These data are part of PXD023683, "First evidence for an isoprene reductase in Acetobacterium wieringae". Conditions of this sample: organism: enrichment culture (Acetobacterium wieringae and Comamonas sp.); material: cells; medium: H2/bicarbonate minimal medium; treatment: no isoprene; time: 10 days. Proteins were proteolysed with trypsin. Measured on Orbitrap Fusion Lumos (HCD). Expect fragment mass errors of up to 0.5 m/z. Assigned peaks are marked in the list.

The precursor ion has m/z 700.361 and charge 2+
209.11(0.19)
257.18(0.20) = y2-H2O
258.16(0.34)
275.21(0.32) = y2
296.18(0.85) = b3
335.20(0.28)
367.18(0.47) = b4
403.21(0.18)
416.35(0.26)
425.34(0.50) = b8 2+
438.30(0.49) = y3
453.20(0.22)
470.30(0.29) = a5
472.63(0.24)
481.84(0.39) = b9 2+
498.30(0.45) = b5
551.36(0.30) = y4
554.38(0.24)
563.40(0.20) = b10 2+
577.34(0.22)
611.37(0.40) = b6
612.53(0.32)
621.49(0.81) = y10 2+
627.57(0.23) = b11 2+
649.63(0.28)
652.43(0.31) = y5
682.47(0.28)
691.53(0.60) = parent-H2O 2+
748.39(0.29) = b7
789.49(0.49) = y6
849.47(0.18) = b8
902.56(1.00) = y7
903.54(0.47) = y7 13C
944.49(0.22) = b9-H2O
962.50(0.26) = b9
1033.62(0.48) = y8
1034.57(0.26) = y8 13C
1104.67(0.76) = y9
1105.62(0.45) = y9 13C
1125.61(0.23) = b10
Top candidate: TGHAMLHTLYQK (99%)
Theoretical neutral mass: 1398.7078 Da; Intensity explained: 80%; Neutral mass: 1398.707 Da; Residues the ladder does not order: T1-G2